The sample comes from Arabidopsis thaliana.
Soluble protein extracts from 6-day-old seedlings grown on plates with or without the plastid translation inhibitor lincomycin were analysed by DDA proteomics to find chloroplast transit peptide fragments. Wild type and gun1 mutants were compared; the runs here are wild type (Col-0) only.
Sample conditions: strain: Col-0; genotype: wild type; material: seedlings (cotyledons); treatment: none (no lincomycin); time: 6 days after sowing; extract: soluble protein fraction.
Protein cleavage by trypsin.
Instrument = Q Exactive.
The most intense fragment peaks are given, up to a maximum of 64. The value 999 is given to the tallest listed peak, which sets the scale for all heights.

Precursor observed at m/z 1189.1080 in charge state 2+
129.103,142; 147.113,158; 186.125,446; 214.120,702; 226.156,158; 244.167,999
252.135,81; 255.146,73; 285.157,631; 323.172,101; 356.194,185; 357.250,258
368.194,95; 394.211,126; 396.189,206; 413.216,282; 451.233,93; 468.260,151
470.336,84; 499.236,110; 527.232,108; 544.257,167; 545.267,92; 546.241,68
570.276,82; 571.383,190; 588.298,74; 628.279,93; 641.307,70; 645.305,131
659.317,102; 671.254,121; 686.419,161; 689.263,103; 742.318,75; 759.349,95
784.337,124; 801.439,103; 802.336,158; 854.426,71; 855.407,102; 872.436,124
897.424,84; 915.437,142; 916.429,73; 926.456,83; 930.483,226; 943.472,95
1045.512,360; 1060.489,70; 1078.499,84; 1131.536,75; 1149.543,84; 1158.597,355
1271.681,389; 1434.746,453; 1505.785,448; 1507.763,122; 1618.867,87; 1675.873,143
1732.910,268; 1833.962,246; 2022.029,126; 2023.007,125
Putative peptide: NVAAGMTGGLAYLLDEDDTLLPK (very high, 99%)
Elemental formula: C104H169N25O36S | Cleavages seen: 21 of 22 | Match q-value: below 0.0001 | Precursor neutral mass: 2376.201 Da
Peak labels:
| m/z | ion |
|---|---|
| 147.11 | y(1)+ +K |
| 244.17 | y(2)+ +P |
| 357.25 | y(3)+ +L |
| 470.34 | y(4)+ +L |
| 571.38 | y(5)+ +T |
| 686.42 | y(6)+ +D |
| 801.44 | y(7)+ +D |
| 930.48 | y(8)+ +E |
| 1045.51 | y(9)+ +D |
| 1158.60 | y(10)+ +L |
| 1271.68 | y(11)+ +L |
| 1434.75 | y(12)+ +Y |
| 1505.79 | y(13)+ +A |
| 1618.87 | y(14)+ +L |
| 1675.87 | y(15)+ +G |
| 1732.91 | y(16)+ +G |
| 1833.96 | y(17)+ +T |
| 2022.03 | y(19)+ +GM |
| 214.12 | b(2)+ +NV |
| 285.16 | b(3)+ +A |
| 356.19 | b(4)+ +A |
| 413.22 | b(5)+ +G |
| 544.26 | b(6)+ +M |
| 645.31 | b(7)+ +T |
| 759.35 | b(9)+ +GG |
| 872.44 | b(10)+ +L |
| 943.47 | b(11)+ +A |
| 129.10 | y(1)-H2O+ |
| 226.16 | y(2)-H2O+ |
| 396.19 | b(5)-NH3+ |
| 527.23 | b(6)-NH3+ |
| 628.28 | b(7)-NH3+ |
| 742.32 | b(9)-NH3+ |
| 854.43 | b(10)-H2O+ |
| 855.41 | b(10)-NH3+ |
| 186.13 | a(2)+ |